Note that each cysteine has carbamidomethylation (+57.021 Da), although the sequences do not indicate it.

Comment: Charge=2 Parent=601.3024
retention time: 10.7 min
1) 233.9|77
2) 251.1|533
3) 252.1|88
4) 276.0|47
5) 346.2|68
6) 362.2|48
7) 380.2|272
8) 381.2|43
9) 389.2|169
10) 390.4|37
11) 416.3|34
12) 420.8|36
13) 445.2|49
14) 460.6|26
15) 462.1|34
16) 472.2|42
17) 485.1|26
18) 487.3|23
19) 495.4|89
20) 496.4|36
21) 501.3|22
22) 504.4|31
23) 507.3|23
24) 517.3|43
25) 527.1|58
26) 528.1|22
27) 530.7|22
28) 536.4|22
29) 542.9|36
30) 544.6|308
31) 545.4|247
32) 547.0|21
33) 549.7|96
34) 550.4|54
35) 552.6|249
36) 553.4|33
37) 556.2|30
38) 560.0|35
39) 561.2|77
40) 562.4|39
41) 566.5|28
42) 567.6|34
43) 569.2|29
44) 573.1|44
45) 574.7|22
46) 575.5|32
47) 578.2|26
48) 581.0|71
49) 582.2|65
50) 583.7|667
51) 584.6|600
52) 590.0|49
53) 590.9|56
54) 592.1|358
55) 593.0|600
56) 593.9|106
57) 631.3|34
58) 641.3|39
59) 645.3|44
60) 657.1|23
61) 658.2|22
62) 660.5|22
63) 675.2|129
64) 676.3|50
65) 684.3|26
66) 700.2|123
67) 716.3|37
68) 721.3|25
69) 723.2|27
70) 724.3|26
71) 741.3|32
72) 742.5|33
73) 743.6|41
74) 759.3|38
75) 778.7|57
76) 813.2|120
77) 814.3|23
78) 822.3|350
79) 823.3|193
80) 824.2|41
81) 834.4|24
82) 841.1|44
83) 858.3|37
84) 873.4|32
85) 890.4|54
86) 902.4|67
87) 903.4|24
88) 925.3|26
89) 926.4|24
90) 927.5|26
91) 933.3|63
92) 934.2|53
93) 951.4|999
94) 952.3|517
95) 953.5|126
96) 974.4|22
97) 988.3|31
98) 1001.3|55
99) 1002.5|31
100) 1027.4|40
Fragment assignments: 276.0 = y2+, 389.2 = y3+, 561.2 = y5+, 675.2 = y6+, 822.3 = y7+, 951.4 = y8+, 544.6 = y9++, 251.1 = b2+, 380.2 = b3+, 527.1 = b4+, 641.3 = b5+, 813.2 = b7+, 1027.4 = b9+, 362.2 = b3-H2O+, 592.1 = prec-H2O++, 381.2 = b3+ iso1, 528.1 = b4+ iso1, 676.3 = y6+ iso1, 814.3 = b7+ iso1, 823.3 = y7+ iso1, 952.3 = y8+ iso1
Suggested sequence: LHEFNGDITR (confidence 99%)
PTMs: none
Formula: C52H80N16O17
Error: +1.3 ppm
Cleavages seen: 8 of 9
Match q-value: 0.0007
Measured neutral mass: 1200.590 Da
Residues the ladder does not order: G6-D7

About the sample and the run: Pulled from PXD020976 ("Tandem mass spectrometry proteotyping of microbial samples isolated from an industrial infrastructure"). Microbial isolates from water of two industrial radionuclide storage pools were cultured and identified by tandem mass spectrometry proteotyping (phylopeptidomics). Each isolate proteome was analysed to determine its taxonomy, with no experimental comparison between conditions. Cell pellets lysed in LDS buffer with bead-beating, short SDS-PAGE migration, in-gel trypsin digestion, nanoLC C18 gradient, LTQ-Orbitrap XL MS/MS. The proteins were cleaved with trypsin. The fragment scans are low resolution (about ±0.5 m/z).